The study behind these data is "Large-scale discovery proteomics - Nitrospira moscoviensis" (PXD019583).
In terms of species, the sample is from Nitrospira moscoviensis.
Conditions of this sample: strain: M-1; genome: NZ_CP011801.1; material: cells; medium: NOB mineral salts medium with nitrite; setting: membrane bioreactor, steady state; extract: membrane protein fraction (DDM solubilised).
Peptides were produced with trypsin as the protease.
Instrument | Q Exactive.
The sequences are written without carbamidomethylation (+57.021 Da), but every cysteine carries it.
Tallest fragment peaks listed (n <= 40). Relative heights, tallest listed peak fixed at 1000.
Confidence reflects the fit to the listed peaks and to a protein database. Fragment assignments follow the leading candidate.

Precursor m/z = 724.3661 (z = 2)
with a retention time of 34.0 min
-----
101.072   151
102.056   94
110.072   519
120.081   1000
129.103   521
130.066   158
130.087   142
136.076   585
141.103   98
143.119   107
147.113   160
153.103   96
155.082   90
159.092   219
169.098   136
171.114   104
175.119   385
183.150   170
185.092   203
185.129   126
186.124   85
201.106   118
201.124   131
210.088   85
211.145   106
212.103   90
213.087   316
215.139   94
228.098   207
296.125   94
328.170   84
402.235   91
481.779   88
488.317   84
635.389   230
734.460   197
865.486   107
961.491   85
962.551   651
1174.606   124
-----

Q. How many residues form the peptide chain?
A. The peptide has 13 residues.

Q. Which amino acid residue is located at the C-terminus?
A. Arginine, i.e. R.

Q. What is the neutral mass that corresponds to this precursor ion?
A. That works out to 1446.718 Da: (m/z − 1.00728) × 2.

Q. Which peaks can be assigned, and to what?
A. F immonium at 120.081 | y1 at 175.119 | PMV internal at 328.170 | y8^2 at 481.779 | y4 at 488.317 | y5 at 635.389 | y6 at 734.460 | y7 at 865.486 | y8 at 962.551

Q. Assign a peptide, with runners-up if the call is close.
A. DGTPDPMVFTLVR [0.99]

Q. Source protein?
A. Carboxy-terminal-processing protease (ctpA, A0A0K2GG72), residues 172 to 184.

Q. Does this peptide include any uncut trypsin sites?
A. There are none.